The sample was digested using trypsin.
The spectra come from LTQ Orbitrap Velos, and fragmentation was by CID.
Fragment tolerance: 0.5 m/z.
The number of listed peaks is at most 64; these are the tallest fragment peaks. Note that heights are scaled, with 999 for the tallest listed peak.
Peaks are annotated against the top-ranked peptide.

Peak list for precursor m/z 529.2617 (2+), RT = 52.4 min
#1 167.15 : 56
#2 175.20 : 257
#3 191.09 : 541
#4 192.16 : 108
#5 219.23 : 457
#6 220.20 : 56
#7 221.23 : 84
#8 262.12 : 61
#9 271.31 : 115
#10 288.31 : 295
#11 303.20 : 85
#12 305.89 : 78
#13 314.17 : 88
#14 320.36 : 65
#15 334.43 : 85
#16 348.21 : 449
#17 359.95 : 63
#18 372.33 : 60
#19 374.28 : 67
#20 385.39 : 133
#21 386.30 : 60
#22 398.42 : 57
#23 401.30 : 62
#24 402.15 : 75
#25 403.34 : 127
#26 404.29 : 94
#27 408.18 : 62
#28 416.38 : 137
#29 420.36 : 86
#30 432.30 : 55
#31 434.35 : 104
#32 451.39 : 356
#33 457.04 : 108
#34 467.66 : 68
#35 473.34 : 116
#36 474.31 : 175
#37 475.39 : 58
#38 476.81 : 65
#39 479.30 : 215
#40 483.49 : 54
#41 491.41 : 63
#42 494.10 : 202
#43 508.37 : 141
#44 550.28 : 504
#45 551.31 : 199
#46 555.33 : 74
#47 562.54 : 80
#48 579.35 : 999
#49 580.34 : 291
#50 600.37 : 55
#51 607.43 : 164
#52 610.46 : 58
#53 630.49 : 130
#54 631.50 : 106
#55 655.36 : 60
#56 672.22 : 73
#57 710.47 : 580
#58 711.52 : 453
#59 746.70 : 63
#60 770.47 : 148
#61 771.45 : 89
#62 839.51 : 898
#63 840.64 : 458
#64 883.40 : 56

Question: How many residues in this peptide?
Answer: Peptide length = 9 residues.

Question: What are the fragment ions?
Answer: 175.20 is y1 +R, 288.31 is y2 +I, 451.39 is y3 +Y, 508.37 is y4 +G, 579.35 is y5 +A, 710.47 is y6 +M, 839.51 is y7 +E, 420.36 is y7(2+), 494.10 is y8(2+) +F, 219.23 is b2 +AF, 348.21 is b3 +E, 479.30 is b4 +M, 550.28 is b5 +A, 607.43 is b6 +G, 770.47 is b7 +Y, 883.40 is b8 +I, 271.31 is y2-17, 434.35 is y3-17, 491.41 is y4-17, 191.09 is a2, 320.36 is a3, 551.31 is b5 13C, 580.34 is y5 13C, 771.45 is b7 13C, 840.64 is y7 13C

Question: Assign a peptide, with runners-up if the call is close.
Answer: AFEMAGYIR
Estimated confidence: firm

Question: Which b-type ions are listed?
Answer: b2, b3, b4, b5, b6, b7 and b8.